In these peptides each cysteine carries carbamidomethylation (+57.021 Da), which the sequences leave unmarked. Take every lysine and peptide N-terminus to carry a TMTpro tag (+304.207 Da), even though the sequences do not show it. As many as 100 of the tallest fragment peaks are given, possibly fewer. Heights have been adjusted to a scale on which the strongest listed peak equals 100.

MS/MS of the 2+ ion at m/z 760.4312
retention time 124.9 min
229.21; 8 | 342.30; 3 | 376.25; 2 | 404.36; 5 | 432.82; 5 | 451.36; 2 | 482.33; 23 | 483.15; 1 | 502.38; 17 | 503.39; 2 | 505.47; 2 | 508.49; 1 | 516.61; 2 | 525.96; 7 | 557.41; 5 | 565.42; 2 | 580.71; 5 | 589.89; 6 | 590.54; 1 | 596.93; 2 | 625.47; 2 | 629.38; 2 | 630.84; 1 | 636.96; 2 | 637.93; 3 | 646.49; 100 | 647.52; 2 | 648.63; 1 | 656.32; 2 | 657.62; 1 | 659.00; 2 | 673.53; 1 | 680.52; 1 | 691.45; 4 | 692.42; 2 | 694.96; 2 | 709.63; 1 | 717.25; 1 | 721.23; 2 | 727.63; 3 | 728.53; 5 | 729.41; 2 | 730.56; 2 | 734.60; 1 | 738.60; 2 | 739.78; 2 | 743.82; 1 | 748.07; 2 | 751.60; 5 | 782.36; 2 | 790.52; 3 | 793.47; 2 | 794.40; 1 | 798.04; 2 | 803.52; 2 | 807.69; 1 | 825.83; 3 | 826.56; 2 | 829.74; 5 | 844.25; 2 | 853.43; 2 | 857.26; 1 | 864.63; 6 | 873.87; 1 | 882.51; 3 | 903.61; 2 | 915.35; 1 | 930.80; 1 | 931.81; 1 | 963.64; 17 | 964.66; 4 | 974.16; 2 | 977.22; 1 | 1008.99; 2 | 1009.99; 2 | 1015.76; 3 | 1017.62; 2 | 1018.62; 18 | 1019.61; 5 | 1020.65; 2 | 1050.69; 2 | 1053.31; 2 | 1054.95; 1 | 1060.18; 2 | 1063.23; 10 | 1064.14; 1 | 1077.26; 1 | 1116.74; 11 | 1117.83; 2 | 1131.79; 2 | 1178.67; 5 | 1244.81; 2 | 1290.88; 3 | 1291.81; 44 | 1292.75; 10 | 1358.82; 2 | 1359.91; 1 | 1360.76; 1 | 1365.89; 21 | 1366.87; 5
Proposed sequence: SGCALAVSQLPL
Reliability: 0.99
Mods: only the fixed ones
Molecular formula: C60[13C]7H115N15[15N]2O20S
Bond coverage: 5 of 11
Source protein: PIDD1 alternative open reading frame protein (PIDD1, C0HMD6)
Neutral mass: 1518.848 Da
Fragment assignments:
* 229.21 = y2
* 342.30 = y3
* 557.41 = y5
* 727.63 = y7
* 864.63 = b6
* 963.64 = b7
* 1178.67 = b9
* 1291.81 = b10
* 751.60 = precursor-H2O++
* 964.66 = b7 isotope
* 1292.75 = b10 isotope

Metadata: The sample derives from Homo sapiens. The sample: strain: Ramos; material: cells. The protease here was trypsin. For these spectra the fragmentation method was CID. Fragment masses are of low resolution, good to about 0.5 m/z.